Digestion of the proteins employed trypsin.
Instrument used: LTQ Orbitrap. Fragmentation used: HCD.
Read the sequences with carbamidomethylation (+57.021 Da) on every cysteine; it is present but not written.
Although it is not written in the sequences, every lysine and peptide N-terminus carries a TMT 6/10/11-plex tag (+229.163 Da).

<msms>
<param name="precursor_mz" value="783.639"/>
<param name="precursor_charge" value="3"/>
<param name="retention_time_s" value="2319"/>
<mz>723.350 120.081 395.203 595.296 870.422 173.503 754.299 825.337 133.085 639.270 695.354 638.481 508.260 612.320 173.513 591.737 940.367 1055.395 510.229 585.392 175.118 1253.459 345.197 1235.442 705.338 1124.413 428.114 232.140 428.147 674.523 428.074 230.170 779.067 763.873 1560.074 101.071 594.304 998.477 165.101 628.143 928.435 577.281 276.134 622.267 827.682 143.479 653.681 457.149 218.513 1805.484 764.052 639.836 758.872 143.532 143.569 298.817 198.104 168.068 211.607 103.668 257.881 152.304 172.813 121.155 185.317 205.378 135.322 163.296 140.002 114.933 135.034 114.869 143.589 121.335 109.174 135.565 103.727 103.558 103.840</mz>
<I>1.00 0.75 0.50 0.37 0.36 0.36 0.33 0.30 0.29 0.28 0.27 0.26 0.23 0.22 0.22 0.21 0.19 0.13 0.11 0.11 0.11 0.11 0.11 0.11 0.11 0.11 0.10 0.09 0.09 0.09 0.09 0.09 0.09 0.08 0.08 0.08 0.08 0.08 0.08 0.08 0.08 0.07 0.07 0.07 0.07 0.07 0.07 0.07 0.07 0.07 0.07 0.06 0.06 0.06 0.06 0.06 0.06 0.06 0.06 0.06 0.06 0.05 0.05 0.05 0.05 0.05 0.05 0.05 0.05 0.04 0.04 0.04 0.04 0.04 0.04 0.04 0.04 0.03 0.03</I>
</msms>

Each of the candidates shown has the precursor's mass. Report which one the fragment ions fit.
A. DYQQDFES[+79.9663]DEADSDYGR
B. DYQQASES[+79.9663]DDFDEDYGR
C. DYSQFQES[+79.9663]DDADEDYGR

Pick C, DYSQFQES[+79.9663]DDADEDYGR.

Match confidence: 99%
Labelled peaks: 101.071 imm. Q | 120.081 imm. F | 175.118 y(1) | 198.104 y(3)++ | 230.170 cleaved tag | 232.140 y(2) | 276.134 internal-QF | 345.197 b(1) | 395.203 y(3) | 508.260 b(2) | 510.229 y(4) | 577.281 b(3)-H2O | 595.296 b(3) | 639.270 y(5) | 695.354 a(4) | 705.338 b(4)-H2O | 723.350 b(4) | 754.299 y(6) | 825.337 y(7) | 870.422 b(5) | 940.367 y(8) | 998.477 b(6) | 1055.395 y(9) | 1124.413 y(10)-H3PO4 | 1253.459 y(11)-H3PO4